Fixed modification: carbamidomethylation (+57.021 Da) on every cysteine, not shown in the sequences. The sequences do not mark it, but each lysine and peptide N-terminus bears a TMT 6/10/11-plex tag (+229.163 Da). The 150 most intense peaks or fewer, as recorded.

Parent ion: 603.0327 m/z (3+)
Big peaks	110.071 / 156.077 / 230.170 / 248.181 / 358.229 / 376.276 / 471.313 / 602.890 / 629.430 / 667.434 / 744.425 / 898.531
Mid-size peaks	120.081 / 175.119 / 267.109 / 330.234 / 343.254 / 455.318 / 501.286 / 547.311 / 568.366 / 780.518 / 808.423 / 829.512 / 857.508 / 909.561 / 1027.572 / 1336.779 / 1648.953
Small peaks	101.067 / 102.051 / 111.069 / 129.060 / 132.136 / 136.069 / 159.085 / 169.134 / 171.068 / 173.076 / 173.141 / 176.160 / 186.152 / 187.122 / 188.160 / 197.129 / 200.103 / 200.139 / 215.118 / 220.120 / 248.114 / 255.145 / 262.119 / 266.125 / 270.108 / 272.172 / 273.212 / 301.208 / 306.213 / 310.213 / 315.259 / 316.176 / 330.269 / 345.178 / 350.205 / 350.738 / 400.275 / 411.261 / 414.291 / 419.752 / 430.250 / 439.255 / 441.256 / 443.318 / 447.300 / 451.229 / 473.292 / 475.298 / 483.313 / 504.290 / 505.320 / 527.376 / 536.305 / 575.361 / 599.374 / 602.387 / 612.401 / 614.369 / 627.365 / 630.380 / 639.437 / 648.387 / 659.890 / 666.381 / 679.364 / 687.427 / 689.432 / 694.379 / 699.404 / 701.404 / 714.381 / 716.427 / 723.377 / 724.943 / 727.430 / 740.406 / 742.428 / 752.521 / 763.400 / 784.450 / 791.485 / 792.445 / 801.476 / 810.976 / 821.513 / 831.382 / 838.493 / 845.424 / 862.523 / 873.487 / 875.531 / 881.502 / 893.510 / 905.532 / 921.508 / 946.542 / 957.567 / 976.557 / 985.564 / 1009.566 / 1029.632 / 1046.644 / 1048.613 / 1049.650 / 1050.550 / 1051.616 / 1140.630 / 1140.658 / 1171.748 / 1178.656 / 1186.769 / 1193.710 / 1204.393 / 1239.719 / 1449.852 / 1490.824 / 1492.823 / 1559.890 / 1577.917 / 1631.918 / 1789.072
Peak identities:
- y1, 175.119
- whole tag, 230.170
- y2-NH3, 255.145
- PGD internal, 270.108
- y2, 272.172
- LPV internal, 310.213
- a1, 330.234
- b1, 358.229
- PVLE internal, 439.255
- y6-NH3^2+, 441.256
- a2, 443.318
- b2, 471.313
- PVLEP internal, 536.305
- b3, 568.366
- y3-NH3, 612.401
- PGDK internal, 627.365
- y3, 629.430
- a4, 639.437
- y10-H2O^2+, 659.890
- b4, 667.434
- y11-H2O^2+, 716.427
- y4-NH3, 727.430
- a5, 752.521
- b5, 780.518
- y5-NH3, 784.450
- y5, 801.476
- y6-NH3, 881.502
- y6, 898.531
- b6, 909.561
- y7-H2O, 1009.566
- y7, 1027.572
- y8, 1140.658
- b9, 1178.656
- y9, 1239.719
- y10, 1336.779
- y11, 1449.852
Sequence: QLPVLEPGDKPR
Conf.: 99%
Theoretical neutral mass: 1806.0769 Da; Error: -0.4 ppm; Explained intensity: 42%; Bond coverage: 10 of 11; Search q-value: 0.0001; Protein: Rab9 effector protein with kelch motifs (RABEPK, Q7Z6M1); Residues: 3-14; Protein's organism: Homo sapiens; Observed mass: 1806.076 Da; Order taken from the database: G8-D9

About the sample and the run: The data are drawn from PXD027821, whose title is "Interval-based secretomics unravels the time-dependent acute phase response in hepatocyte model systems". Sample organism: Homo sapiens. Experimental condition: material: secretome (cell culture supernatant). Digestion: trypsin. Instrument: Q Exactive.